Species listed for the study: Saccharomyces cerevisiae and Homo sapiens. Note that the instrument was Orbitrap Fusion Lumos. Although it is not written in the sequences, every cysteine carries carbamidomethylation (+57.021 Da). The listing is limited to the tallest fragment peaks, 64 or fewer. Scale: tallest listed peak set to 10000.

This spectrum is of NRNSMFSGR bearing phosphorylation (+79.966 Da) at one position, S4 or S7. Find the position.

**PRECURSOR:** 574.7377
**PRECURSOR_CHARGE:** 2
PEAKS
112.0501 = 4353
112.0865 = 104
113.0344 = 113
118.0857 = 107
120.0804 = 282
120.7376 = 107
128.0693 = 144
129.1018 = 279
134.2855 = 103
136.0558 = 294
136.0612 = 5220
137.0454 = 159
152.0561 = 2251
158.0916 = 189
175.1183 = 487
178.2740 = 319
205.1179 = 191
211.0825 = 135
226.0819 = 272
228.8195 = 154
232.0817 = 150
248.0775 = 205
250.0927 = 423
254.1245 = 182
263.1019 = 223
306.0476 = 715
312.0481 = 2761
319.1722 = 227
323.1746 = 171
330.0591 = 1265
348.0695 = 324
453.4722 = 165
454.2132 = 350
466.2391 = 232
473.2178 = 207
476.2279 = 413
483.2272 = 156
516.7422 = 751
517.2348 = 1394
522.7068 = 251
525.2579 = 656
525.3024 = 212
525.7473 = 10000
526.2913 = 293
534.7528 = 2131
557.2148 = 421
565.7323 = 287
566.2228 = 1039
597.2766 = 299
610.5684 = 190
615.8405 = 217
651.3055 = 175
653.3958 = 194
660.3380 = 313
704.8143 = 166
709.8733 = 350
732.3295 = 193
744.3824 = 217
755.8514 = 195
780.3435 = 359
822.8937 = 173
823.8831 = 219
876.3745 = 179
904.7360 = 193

For y(3) at 319.1722, y(4) at 466.2391 and y(5) at 597.2766, S4 gives a match and placement on S7 gives none. S4 carries the modification: NRNS[Phospho]MFSGR.

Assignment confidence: near certain, 99%
What each peak is:
mz,ion
175.1183,y(1)
319.1722,y(3)
466.2391,y(4)
597.2766,y(5)
158.0916,y(1)-NH3
780.3435,y(7)-H3PO4
254.1245,b(2)-NH3
454.2132,b(4)-H3PO4
732.3295,b(6)-H3PO4
876.3745,b(8)-H3PO4
525.7473,precursor-H3PO4++
565.7323,precursor-H2O++
566.2228,precursor-NH3++
112.0865,imm. R-NH3
120.0804,imm. F